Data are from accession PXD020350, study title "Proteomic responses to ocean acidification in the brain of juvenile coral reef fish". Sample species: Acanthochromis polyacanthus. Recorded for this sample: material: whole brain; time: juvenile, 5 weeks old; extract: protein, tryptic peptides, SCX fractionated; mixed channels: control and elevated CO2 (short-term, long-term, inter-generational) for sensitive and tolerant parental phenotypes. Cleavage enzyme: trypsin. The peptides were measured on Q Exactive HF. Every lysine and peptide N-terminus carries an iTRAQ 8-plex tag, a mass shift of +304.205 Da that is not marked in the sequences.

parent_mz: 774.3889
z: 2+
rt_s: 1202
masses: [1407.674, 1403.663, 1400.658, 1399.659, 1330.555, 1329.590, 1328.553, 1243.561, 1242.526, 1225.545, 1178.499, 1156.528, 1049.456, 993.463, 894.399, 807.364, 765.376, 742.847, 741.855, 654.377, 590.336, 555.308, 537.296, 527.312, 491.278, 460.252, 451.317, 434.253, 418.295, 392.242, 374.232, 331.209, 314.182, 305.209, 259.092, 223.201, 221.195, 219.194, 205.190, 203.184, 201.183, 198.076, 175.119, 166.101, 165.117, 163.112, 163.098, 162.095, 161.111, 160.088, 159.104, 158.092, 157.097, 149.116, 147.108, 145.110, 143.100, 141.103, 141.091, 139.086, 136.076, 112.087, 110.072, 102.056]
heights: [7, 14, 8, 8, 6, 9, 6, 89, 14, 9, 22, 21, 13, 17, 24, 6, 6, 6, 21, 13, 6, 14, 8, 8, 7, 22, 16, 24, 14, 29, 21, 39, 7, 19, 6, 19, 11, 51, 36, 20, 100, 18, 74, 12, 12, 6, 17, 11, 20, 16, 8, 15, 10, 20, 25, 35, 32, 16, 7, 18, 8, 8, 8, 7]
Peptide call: SYVSSMEEGVR [99%]
Elemental formula: C58[13C]7H106N17[15N]O23S; Explained intensity: 27%; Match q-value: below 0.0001; Order not fixed by the main ion series: S5-E7, G9-V10
Peak assignments: 175.119: y_1; 331.209: y_3; 460.252: y_4; 807.364: y_7; 894.399: y_8; 993.463: y_9; 1156.528: y_10; 392.242: b_1; 555.308: b_2; 654.377: b_3; 158.092: y_1-NH3; 314.182: y_3-NH3; 537.296: b_2-H2O; 527.312: a_2; 765.376: precursor-H2O^2+; 102.056: E immonium; 112.087: R-NH3 immonium; 136.076: Y immonium